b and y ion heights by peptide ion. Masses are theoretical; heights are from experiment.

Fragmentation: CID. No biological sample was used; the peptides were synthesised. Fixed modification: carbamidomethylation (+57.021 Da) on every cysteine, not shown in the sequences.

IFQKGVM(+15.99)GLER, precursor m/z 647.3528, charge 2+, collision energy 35
261.16  9% <b2>
304.16  4% <y2>
311.15  1% <y5(2+)>
337.21  1% <b6(2+)>
360.69  1% <y6(2+)>
389.20  15% <y7(2+)>
389.22  15% <b3>
417.25  1% <y3>
439.23  1% <b8(2+)>
453.25  10% <y8(2+)>
474.27  12% <y4>
495.78  1% <b9(2+)>
517.28  24% <y9(2+)>
517.31  24% <b4>
560.30  2% <b10(2+)>
574.33  5% <b5>
590.81  36% <y10(2+)>
621.30  15% <y5>
673.40  7% <b6>
720.37  9% <y6>
777.39  100% <y7>
820.44  4% <b7>
877.46  1% <b8>
905.49  40% <y8>
990.54  2% <b9>
1033.55  12% <y9>
1119.59  6% <b10>
1180.61  1% <y10>

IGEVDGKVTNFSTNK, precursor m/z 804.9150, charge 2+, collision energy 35
261.16  8% <y2>
300.16  12% <b3>
350.19  1% <b7(2+)>
362.20  10% <y3>
399.22  15% <b4>
406.20  2% <y7(2+)>
449.24  27% <y4>
450.25  11% <b9(2+)>
507.27  3% <b10(2+)>
514.25  34% <b5>
519.78  1% <y9(2+)>
548.29  11% <y10(2+)>
571.27  8% <b6>
596.30  23% <y5>
605.81  8% <y11(2+)>
624.32  3% <b12(2+)>
655.34  41% <y12(2+)>
674.84  7% <b13(2+)>
699.37  28% <b7>
710.35  33% <y6>
719.86  22% <y13(2+)>
731.86  11% <b14(2+)>
748.37  46% <y14(2+)>
798.44  15% <b8>
811.39  23% <y7>
899.48  20% <b9>
910.46  95% <y8>
1013.53  18% <b10>
1038.56  21% <y9>
1095.58  100% <y10>
1160.59  34% <b11>
1210.61  62% <y11>
1247.63  16% <b12>
1309.67  12% <y12>
1348.67  11% <b13>
1438.72  1% <y13>
1462.72  10% <b14>
1495.74  1% <y14>

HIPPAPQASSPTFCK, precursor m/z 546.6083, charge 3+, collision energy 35
223.13  4% <b4(2+)>
251.15  16% <b2>
278.13  1% <y4(2+)>
307.14  10% <y2>
307.18  10% <b6(2+)>
326.66  8% <y5(2+)>
348.20  1% <b3>
370.18  6% <y6(2+)>
371.21  47% <b7(2+)>
406.72  78% <b8(2+)>
413.69  11% <y7(2+)>
445.26  2% <b4>
449.21  8% <y8(2+)>
450.24  46% <b9(2+)>
454.21  9% <y3>
493.76  73% <b10(2+)>
516.29  63% <b5>
542.28  1% <b11(2+)>
555.26  5% <y4>
561.77  68% <y10(2+)>
592.81  7% <b12(2+)>
597.28  11% <y11(2+)>
613.35  1% <b6>
652.31  100% <y5>
666.34  8% <b13(2+)>
694.34  25% <y13(2+)>
739.34  24% <y6>
741.40  14% <b7>
746.36  38% <b14(2+)>
812.44  3% <b8>
826.38  31% <y7>
897.41  18% <y8>
899.47  2% <b9>
986.51  6% <b10>
1025.47  1% <y9>
1122.52  1% <y10>

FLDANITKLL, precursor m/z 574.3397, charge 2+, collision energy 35
245.19  26% <y2>
261.16  17% <b2>
294.21  1% <y5(2+)>
351.23  1% <y6(2+)>
373.28  19% <y3>
376.19  12% <b3>
444.26  7% <y8(2+)>
447.22  7% <b4>
452.25  27% <b8(2+)>
474.33  35% <y4>
500.81  4% <y9(2+)>
508.79  100% <b9(2+)>
561.27  10% <b5>
587.41  11% <y5>
674.35  27% <b6>
701.46  19% <y6>
772.49  13% <y7>
775.40  18% <b7>
887.52  59% <y8>
903.49  66% <b8>
1000.60  3% <y9>
1016.58  46% <b9>

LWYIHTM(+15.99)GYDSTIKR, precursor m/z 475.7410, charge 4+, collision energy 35
139.44  1% <y3(3+)>
152.11  1% <y2(2+)>
173.12  2% <y4(3+)>
175.12  4% <y1>
202.13  1% <y5(3+)>
208.65  2% <y3(2+)>
240.47  1% <y6(3+)>
259.18  3% <y4(2+)>
294.83  1% <y7(3+)>
300.17  100% <b2>
302.69  60% <y5(2+)>
303.21  60% <y2>
313.83  2% <y8(3+)>
357.19  2% <b5(2+)>
360.21  3% <y6(2+)>
362.85  2% <y9(3+)>
396.53  11% <y10(3+)>
407.72  2% <b6(2+)>
416.30  9% <y3>
441.74  2% <y7(2+)>
442.22  56% <y11(3+)>
470.25  8% <y8(2+)>
509.74  1% <b8(2+)>
517.35  5% <y4>
543.77  6% <y9(2+)>
576.32  6% <b4>
594.29  25% <y10(2+)>
604.38  7% <y5>
648.79  14% <b10(2+)>
662.82  25% <y11(2+)>
692.31  1% <b11(2+)>
713.38  2% <b5>
719.36  12% <y12(2+)>
719.40  12% <y6>
800.89  2% <y13(2+)>
814.42  1% <b6>
863.42  1% <b14(2+)>
882.47  1% <y7>
939.49  1% <y8>
961.46  1% <b7>
1086.52  1% <y9>
1181.54  1% <b9>
1187.57  1% <y10>
1484.65  1% <b12>

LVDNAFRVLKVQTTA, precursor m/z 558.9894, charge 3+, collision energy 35
191.10  2% <y2>
213.16  7% <b2>
292.15  1% <y3>
324.19  1% <y6(2+)>
328.19  1% <b3>
380.73  1% <y7(2+)>
408.72  3% <b7(2+)>
420.21  1% <y4>
430.27  1% <y8(2+)>
442.23  2% <b4>
458.26  4% <b8(2+)>
508.32  4% <y9(2+)>
513.27  2% <b5>
514.80  14% <b9(2+)>
519.28  1% <y5>
578.85  1% <b10(2+)>
581.85  3% <y10(2+)>
617.37  2% <y11(2+)>
628.38  3% <b11(2+)>
647.37  4% <y6>
660.34  1% <b6>
674.39  5% <y12(2+)>
692.41  9% <b12(2+)>
731.90  100% <y13(2+)>
742.93  16% <b13(2+)>
760.46  1% <y7>
781.44  9% <y14(2+)>
793.46  20% <b14(2+)>
816.44  1% <b7>
859.52  1% <y8>
915.50  2% <b8>
1015.63  1% <y9>
1028.59  5% <b9>
1255.75  1% <b11>

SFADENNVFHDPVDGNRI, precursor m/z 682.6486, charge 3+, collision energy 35
230.14  1% <y4(2+)>
235.11  5% <b2>
288.20  1% <y2>
306.14  2% <b3>
337.19  1% <y6(2+)>
385.71  1% <y7(2+)>
402.25  1% <y3>
421.17  2% <b4>
443.22  1% <y8(2+)>
459.27  5% <y4>
550.21  3% <b5>
574.29  9% <y5>
581.25  2% <b10(2+)>
585.29  10% <y10(2+)>
634.82  5% <y11(2+)>
664.26  23% <b6>
673.36  20% <y6>
687.29  1% <b12(2+)>
691.84  2% <y12(2+)>
736.83  4% <b13(2+)>
748.87  10% <y13(2+)>
770.42  5% <y7>
778.30  1% <b7>
794.34  4% <b14(2+)>
813.39  11% <y14(2+)>
822.85  1% <b15(2+)>
870.90  27% <y15(2+)>
877.37  1% <b8>
885.44  2% <y8>
906.42  100% <y16(2+)>
957.92  1% <b17(2+)>
1022.50  1% <y9>
1024.44  1% <b9>
1169.57  1% <y10>
1268.64  1% <y11>
1276.52  1% <b11>

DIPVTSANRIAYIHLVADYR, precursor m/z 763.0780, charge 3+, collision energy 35
227.11  1% <y3(2+)>
229.12  1% <b2>
312.16  1% <y5(2+)>
326.17  1% <b3>
338.18  46% <y2>
425.24  3% <b4>
437.23  6% <y7(2+)>
453.21  1% <y3>
477.75  2% <b9(2+)>
493.77  2% <y8(2+)>
524.25  4% <y4>
526.29  2% <b5>
534.30  2% <b10(2+)>
575.31  2% <y9(2+)>
610.82  1% <y10(2+)>
613.32  2% <b6>
623.31  13% <y5>
651.35  6% <b12(2+)>
667.37  3% <y11(2+)>
684.36  4% <b7>
707.89  4% <b13(2+)>
736.40  16% <y6>
745.42  31% <y12(2+)>
776.42  8% <b14(2+)>
798.40  2% <b8>
802.44  1% <y13(2+)>
832.96  15% <b15(2+)>
873.46  8% <y7>
881.47  6% <y15(2+)>
882.49  9% <b16(2+)>
918.01  5% <b17(2+)>
932.00  11% <y16(2+)>
954.50  1% <b9>
975.53  100% <b18(2+)>
981.53  6% <y17(2+)>
986.54  5% <y8>
1030.06  17% <y18(2+)>
1057.06  2% <b19(2+)>
1067.58  2% <b10>
1086.60  3% <y19(2+)>
1138.62  3% <b11>
1149.61  2% <y9>
1220.64  1% <y10>
1301.68  3% <b12>
1414.77  5% <b13>
1763.98  1% <b16>

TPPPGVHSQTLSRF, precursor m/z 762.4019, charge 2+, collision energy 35
296.16  1% <b3>
322.19  1% <y2>
387.20  1% <b8(2+)>
409.22  1% <y3>
450.23  1% <b5>
451.23  1% <b9(2+)>
488.25  1% <y8(2+)>
522.30  1% <y4>
537.79  1% <y9(2+)>
549.30  1% <b6>
558.30  1% <b11(2+)>
566.30  1% <y10(2+)>
601.81  1% <b12(2+)>
614.83  4% <y11(2+)>
623.35  1% <y5>
663.35  100% <y12(2+)>
679.86  2% <b13(2+)>
686.36  1% <b7>
711.88  14% <y13(2+)>
751.41  1% <y6>
773.39  1% <b8>
838.44  2% <y7>
901.45  1% <b9>
975.50  4% <y8>
1002.50  1% <b10>
1074.57  1% <y9>
1115.58  1% <b11>
1131.59  1% <y10>
1202.62  1% <b12>
1228.64  5% <y11>
1325.70  11% <y12>

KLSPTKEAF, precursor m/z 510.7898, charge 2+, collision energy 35
166.09  25% <y1>
237.12  18% <y2>
242.19  24% <b2>
264.16  1% <b5(2+)>
298.16  1% <y5(2+)>
328.21  1% <b6(2+)>
329.22  27% <b3>
366.17  4% <y3>
390.20  5% <y7(2+)>
392.73  10% <b7(2+)>
426.27  8% <b4>
428.25  87% <b8(2+)>
446.74  2% <y8(2+)>
494.26  25% <y4>
527.32  21% <b5>
595.31  5% <y5>
655.41  17% <b6>
692.36  54% <y6>
779.39  100% <y7>
784.46  25% <b7>
855.49  29% <b8>
892.48  52% <y8>

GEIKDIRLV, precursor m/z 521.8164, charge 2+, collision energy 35
187.07  3% <b2>
231.17  1% <y2>
272.14  2% <b5(2+)>
300.16  4% <b3>
308.19  1% <y5(2+)>
328.68  1% <b6(2+)>
372.24  19% <y6(2+)>
387.27  5% <y3>
406.73  11% <b7(2+)>
428.25  3% <b4>
428.78  100% <y7(2+)>
463.28  8% <b8(2+)>
493.31  2% <y8(2+)>
500.36  62% <y4>
543.28  30% <b5>
615.38  60% <y5>
656.36  2% <b6>
743.48  25% <y6>
812.46  1% <b7>
856.56  4% <y7>
925.55  1% <b8>